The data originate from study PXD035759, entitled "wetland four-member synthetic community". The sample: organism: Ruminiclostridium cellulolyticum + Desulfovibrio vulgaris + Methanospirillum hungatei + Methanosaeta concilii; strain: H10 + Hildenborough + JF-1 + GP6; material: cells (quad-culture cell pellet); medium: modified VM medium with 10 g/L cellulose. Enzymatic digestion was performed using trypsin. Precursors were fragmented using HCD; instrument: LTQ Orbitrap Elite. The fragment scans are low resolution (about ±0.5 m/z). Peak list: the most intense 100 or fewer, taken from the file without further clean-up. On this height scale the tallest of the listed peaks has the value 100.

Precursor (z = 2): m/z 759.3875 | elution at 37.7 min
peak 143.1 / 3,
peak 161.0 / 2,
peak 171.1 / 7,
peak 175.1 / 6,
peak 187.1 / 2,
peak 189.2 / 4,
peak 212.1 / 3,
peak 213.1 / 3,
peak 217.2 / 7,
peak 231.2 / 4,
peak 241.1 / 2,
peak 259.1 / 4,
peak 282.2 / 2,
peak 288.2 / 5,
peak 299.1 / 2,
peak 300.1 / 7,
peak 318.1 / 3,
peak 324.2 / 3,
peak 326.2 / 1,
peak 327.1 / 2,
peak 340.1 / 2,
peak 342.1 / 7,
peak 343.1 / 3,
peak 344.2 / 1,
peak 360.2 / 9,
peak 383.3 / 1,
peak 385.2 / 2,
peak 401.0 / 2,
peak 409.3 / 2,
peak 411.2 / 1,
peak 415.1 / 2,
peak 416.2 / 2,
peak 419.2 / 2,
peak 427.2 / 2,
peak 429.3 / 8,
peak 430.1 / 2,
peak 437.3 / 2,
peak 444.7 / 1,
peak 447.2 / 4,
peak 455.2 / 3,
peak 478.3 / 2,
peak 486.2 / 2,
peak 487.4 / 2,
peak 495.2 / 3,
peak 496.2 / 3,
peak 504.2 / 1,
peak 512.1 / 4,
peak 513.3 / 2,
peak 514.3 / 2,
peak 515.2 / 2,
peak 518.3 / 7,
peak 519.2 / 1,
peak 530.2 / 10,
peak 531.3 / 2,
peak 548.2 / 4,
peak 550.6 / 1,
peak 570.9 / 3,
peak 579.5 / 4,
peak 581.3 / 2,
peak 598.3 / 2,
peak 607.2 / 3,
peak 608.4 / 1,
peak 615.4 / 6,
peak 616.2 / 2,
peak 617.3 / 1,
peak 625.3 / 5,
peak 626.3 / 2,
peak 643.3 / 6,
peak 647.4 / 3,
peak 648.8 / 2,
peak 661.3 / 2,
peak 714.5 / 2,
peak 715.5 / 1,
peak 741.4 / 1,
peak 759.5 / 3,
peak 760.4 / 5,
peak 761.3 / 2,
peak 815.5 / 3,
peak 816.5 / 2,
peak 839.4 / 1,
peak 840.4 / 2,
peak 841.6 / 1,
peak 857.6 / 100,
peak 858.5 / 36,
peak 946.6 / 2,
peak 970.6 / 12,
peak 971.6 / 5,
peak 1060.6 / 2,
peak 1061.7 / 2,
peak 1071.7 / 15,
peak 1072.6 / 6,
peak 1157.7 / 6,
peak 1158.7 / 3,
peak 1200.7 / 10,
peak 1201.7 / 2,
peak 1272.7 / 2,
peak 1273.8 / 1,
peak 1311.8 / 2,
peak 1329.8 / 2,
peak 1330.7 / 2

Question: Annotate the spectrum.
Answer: 175.1 is y(1) +R, 288.2 is y(2) +L, 518.3 is y(4) +TE, 647.4 is y(5) +E, 857.6 is y(7) +PL, 970.6 is y(8) +L, 1071.7 is y(9) +T, 1200.7 is y(10) +E, 189.2 is b(2) +ST, 318.1 is b(3) +E, 447.2 is b(4) +E, 548.2 is b(5) +T, 840.4 is y(7)-NH3, 171.1 is b(2)-H2O, 300.1 is b(3)-H2O, 530.2 is b(5)-H2O, 643.3 is b(6)-H2O, 161.0 is a(2), 519.2 is y(4) iso1, 531.3 is b(5)-H2O iso1, 841.6 is y(7)-NH3 iso1, 858.5 is y(7) iso1, 971.6 is y(8) iso1, 1072.6 is y(9) iso1, 1201.7 is y(10) iso1

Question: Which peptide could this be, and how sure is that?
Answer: STEETLPLETELR
Chance of being right: 99%
Other possibilities: none close

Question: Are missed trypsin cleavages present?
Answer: The peptide contains none.

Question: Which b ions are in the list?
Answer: b2, b3, b4 and b5.